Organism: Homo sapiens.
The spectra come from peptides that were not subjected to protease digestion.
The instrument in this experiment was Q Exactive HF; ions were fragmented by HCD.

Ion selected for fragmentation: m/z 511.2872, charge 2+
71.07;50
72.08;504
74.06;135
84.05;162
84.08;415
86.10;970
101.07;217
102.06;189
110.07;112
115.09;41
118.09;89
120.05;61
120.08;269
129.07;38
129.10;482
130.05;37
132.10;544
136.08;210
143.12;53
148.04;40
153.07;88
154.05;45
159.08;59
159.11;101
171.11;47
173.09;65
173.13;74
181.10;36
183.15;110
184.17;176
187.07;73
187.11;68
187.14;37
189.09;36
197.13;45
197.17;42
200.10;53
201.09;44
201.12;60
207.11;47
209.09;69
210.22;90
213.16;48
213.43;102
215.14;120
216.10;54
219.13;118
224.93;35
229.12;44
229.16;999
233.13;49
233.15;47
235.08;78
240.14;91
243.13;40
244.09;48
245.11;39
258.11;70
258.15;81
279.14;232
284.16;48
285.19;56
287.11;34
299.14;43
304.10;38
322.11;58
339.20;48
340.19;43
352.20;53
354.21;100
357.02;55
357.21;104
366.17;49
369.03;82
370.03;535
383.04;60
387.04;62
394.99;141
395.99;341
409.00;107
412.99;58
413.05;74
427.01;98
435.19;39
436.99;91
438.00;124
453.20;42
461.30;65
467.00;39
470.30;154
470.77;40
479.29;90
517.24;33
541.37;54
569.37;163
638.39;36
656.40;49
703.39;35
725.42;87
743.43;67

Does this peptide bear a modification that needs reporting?
Yes. Mods: oxidation on M8.

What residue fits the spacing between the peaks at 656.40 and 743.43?
Observed 87.03, residue mass 87.03, matched to serine (S).

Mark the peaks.
| m/z | ion |
|---|---|
| 132.10 | y1 |
| 279.14 | y2 |
| 366.17 | y3 |
| 453.20 | y4 |
| 258.15 | b2 |
| 357.21 | b3 |
| 470.30 | b4 |
| 569.37 | b5 |
| 285.19 | b5 2+ |
| 656.40 | b6 |
| 743.43 | b7 |
| 215.14 | y2-CH4SO |
| 435.19 | y4-H2O |
| 240.14 | b2-H2O |
| 339.20 | b3-H2O |
| 340.19 | b3-NH3 |
| 638.39 | b6-H2O |
| 725.42 | b7-H2O |
| 541.37 | a5 |
| 479.29 | prec-CH4SO 2+ |
| 304.10 | int. SSM[Oxidation]-H2O |
| 322.11 | int. SSM[Oxidation] |
| 72.08 | imm. V |
| 84.05 | imm. E-H2O |
| 84.08 | imm. K-NH3 |
| 86.10 | imm. L/I |
| 102.06 | imm. E |

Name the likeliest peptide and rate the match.
KEVLVSSM[Oxidation]L (confidence 0.99)

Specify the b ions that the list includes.
b2, b3, b4, b5, b6 and b7.

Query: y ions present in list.
y1, y2, y3 and y4.

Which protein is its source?
Transmembrane protein 39B (TMEM39B, Q9GZU3), residues 287 to 295.

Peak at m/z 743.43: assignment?
m/z 743.43 is identified as b7, representing the first 7 residues (KEVLVSS), charge 1+.